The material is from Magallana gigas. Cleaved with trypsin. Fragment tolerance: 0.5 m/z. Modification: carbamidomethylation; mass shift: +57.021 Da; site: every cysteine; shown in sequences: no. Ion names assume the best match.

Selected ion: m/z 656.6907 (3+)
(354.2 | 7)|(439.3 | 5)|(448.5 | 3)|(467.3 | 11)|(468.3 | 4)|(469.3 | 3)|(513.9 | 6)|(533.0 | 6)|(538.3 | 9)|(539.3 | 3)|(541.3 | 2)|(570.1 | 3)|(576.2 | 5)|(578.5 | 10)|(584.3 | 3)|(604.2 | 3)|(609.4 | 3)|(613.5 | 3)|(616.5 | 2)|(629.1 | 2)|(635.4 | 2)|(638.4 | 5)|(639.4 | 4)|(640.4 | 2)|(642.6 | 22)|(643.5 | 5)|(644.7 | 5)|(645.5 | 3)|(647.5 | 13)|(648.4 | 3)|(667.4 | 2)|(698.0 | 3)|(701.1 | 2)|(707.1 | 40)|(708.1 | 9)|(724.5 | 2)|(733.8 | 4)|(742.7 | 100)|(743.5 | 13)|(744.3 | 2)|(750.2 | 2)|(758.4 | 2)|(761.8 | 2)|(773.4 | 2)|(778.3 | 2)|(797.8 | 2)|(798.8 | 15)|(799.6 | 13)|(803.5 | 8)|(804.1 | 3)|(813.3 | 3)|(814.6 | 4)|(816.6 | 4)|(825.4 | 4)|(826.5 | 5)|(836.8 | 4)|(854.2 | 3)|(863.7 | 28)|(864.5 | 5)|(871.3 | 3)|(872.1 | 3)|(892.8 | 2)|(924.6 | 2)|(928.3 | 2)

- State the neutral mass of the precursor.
  1967.050 Da, from (m/z − 1.00728) × 3.

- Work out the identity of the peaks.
  578.5 -> y10++; 642.6 -> y11++; 707.1 -> y12++; 742.7 -> y13++; 863.7 -> y15++; 813.3 -> b7+; 467.3 -> b4-H2O+; 538.3 -> b5-H2O+; 798.8 -> y14++ or y7+; 468.3 -> b4-H2O+ M+1; 539.3 -> b5-H2O+ M+1

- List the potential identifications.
  * EIEIAEQEMPGLIALRR (0.99)

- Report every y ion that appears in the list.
  y10, y11, y12, y13 and y15.

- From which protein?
  Adenosylhomocysteinase (A0A8W8LLR5), residues 120 to 136; number of other genes with the same peptide: 5.

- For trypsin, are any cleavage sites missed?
  Missed cleavage count: 1; located after R16.

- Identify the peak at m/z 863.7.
  The ion observed at m/z 863.7 is y15++. It represents the last 15 residues (EIAEQEMPGLIALRR), charge 2+.